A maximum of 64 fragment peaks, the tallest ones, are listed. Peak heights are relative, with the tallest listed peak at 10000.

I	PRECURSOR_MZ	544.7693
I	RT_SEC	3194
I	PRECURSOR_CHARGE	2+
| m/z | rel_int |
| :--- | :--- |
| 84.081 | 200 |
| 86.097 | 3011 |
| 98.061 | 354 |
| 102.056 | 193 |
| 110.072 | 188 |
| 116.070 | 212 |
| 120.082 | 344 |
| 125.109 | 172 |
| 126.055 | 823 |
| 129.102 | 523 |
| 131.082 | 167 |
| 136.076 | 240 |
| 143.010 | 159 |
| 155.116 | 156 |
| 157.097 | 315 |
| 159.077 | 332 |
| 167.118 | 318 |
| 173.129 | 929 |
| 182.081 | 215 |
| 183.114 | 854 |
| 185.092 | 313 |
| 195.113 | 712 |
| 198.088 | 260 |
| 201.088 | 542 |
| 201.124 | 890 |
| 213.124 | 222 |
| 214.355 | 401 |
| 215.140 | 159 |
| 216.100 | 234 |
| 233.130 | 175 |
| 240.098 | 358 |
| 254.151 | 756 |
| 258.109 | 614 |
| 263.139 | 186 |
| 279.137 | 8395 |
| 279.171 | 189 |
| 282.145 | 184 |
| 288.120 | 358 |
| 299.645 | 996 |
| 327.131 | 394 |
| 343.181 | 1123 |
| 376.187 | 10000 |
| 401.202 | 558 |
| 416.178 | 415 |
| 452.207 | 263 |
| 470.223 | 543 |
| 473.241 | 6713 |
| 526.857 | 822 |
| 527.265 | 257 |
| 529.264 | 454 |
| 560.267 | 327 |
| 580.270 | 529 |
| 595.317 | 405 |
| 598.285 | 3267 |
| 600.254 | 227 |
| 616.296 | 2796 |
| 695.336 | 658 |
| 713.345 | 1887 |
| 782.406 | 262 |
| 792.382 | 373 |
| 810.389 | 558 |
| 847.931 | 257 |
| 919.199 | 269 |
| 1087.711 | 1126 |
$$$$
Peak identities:
m/z 376.187: y3
m/z 279.137: y2
m/z 473.241: y4
m/z 598.285: b6-H2O
m/z 86.097: imm(L/I)
m/z 616.296: b6
m/z 713.345: b7
m/z 173.129: a2
m/z 201.124: b2
m/z 183.114: b2-H2O
m/z 254.151: b3-H2O
m/z 195.113: int. PP
m/z 695.336: b7-H2O
m/z 258.109: int. EQ
m/z 810.389: b8
m/z 401.202: b4
m/z 201.088: int. AE
m/z 529.264: b5
m/z 416.178: int. SAEQ
m/z 792.382: b8-H2O
m/z 288.120: int. SAE
m/z 240.098: int. EQ-H2O
m/z 159.077: int. SA
m/z 560.267: y5
m/z 167.118: int. PP-CO
m/z 157.097: int. SP-CO
m/z 185.092: int. SP
m/z 782.406: a8
m/z 198.088: int. QS-H2O
m/z 136.076: imm(Y)
m/z 216.100: int. QS
m/z 182.081: y1
m/z 102.056: imm(E)
m/z 282.145: int. SPP
m/z 131.082: int. SA-CO
Match: LSAEQSPPPY
Confidence in the match: 0.99
Formula: C49H73N11O17; Bond coverage: 7 of 9; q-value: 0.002; Taxon: Homo sapiens; Precursor neutral mass: 1087.524 Da; Order taken from the database: L1-S2, A3-E4

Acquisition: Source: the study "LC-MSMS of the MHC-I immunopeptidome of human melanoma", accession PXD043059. The sample was obtained from Homo sapiens. The study maps the MHC class I immunopeptidome of human melanoma to identify tumor antigens for immunotherapy. HLA class I-bound peptides were immunopurified and sequenced by LC-MS/MS, and the peptides were identified against sample-specific databases built from RNA-sequencing. The deposited runs come from several melanoma samples (cell lines or tumor tissues), each injected once or twice, with no treatment groups. Sample conditions: extract: MHC class I immunoprecipitated peptides. No protease was added before measurement. Instrument = orbitrap.